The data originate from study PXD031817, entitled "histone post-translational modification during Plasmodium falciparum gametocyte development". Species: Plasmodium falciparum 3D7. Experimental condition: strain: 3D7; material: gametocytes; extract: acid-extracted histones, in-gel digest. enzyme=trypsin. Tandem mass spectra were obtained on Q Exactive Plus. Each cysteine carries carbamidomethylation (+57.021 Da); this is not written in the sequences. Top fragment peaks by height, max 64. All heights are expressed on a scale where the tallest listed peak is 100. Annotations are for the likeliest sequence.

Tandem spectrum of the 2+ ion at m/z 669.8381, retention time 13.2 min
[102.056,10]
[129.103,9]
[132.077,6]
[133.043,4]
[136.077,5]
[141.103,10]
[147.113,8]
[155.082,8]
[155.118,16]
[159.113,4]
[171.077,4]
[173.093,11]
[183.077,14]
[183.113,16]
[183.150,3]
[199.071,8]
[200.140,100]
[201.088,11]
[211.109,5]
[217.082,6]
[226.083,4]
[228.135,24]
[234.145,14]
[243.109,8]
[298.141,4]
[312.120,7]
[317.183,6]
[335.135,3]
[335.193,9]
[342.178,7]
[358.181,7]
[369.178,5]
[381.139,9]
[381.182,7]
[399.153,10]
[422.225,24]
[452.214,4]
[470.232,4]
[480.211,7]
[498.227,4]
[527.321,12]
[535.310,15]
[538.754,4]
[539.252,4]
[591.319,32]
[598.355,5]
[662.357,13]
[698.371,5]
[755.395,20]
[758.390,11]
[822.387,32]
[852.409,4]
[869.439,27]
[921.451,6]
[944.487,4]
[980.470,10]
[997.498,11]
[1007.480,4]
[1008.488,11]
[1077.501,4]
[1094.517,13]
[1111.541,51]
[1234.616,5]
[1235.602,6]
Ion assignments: 129.103 [y1-H2O], 136.077 [immonium Y], 147.113 [y1], 200.140 [a2], 211.109 [b2-NH3], 228.135 [b2], 234.145 [y2], 243.109 [int(NQ)], 317.183 [y3-H2O], 335.135 [int(NGY)], 335.193 [y3], 342.178 [b3], 422.225 [y4], 470.232 [b4], 535.310 [y5], 698.371 [y6], 755.395 [y7], 852.409 [y8-NH3], 869.439 [y8], 980.470 [y9-NH3], 997.498 [y9], 1094.517 [y10-NH3], 1111.541 [y10]
Peptide: NINQNGYLSTSK [very strong]
Elemental formula: C56H91N17O21
Monoisotopic mass: 1337.6575 Da
Intensity explained: 52%
Bonds covered: 10 of 11
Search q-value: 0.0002
Taxon: Plasmodium falciparum
Measured neutral mass: 1337.662 Da